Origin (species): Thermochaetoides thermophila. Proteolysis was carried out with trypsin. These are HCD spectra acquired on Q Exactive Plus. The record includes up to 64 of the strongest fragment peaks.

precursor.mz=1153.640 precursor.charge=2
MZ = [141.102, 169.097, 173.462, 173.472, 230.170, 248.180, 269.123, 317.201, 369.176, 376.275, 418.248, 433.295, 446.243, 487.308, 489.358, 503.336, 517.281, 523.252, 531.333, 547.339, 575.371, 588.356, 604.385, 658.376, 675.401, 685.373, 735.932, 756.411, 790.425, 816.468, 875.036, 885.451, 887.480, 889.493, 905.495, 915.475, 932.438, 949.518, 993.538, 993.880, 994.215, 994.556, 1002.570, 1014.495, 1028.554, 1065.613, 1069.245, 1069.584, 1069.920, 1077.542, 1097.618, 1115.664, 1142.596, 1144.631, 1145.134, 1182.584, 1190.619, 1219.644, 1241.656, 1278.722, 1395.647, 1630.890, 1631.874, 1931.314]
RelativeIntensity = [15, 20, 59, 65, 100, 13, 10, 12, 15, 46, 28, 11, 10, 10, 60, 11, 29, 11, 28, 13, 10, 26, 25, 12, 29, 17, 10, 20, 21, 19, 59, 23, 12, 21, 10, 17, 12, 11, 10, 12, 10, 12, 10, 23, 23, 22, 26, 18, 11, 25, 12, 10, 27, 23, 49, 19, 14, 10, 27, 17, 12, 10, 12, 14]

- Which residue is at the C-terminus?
  Lysine, K.

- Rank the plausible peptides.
  #1 (ac)-ANSQDK(tmt)INVYNLADLK(tmt)	95%

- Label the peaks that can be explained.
  376.275 [y1], 489.358 [y2], 604.385 [y3], 1065.613 [y7], 1278.722 [y9], 875.036 [y11(2+)], 915.475 [b6], 1028.554 [b7], 1142.596 [b8], 1241.656 [b9], 887.480 [a6], 1144.631 [parent-H2O(2+)], 1145.134 [parent-NH3(2+)], 230.170 [tag ion]
Likely co-fragmented peptide: (tmt)-STLGPYGGDLLLVDQNGK(tmt), 2+, precursor 1153.14. Ions: 418.248 [b2], 433.295 [y2], 531.333 [b3], 547.339 [y3], 588.356 [b4], 675.401 [y4], 790.425 [y5], 889.493 [y6], 905.495 [b7], 1002.570 [y7], 1077.542 [b9], 1115.664 [y8], 1190.619 [b10], 1630.890 [b14]